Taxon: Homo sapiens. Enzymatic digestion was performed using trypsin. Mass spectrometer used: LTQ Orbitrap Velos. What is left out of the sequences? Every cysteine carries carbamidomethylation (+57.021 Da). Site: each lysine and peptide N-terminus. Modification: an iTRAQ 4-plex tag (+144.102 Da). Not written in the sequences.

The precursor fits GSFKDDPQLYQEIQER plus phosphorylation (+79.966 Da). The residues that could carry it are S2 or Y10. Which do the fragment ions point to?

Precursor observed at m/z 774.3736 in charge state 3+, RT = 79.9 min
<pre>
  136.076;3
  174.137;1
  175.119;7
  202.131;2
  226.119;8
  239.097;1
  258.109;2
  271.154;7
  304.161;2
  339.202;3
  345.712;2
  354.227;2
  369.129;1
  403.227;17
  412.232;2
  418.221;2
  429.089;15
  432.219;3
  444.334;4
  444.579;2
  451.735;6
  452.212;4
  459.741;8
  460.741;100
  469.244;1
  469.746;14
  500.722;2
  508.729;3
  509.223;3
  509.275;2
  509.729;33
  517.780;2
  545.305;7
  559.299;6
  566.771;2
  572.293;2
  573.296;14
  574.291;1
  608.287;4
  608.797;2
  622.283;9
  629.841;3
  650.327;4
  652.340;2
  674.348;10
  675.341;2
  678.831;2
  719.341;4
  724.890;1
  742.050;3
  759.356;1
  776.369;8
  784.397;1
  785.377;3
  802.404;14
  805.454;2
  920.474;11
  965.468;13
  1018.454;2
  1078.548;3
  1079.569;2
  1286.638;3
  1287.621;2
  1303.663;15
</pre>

S2 fits b6++ at 509.729, y7+ at 965.468 and y10+ at 1303.663; the alternative, Y10, fails to. Site = S2; peptide = GS[+79.9663]FKDDPQLYQEIQER.

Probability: 0.99
Annotation:
ion	m/z
b6-H3PO4++	460.741
b6++	509.729
b5-H3PO4++	403.227
y10+	1303.663
b8-H3PO4++	573.296
y6+	802.404
y7+	965.468
b6-H3PO4+	920.474
y5+	674.348
b8++	622.283
internal PQ	226.119
y1+	175.119
y4+	545.305
b2-H3PO4+	271.154
internal FKDD	650.327
b5++	452.212
immonium Y	136.076
y8+	1078.548
y3+	432.219
internal PQL	339.202
b9-H3PO4++	629.841
y6-NH3+	785.377
y10-NH3+	1286.638
y5+ isotope	675.341
b6-H2O++	500.722
y8+ isotope	1079.569
b1+	202.131
b5-H3PO4+	805.454
b6+	1018.454
y2+	304.161
b9++	678.831
y10++	652.340
y10-NH3+ isotope	1287.621
b4-H3PO4++	345.712
b3-H3PO4+	418.221
internal QE	258.109
a1+	174.137
y6-H2O+	784.397
b2+	369.129
internal PQLYQE	759.356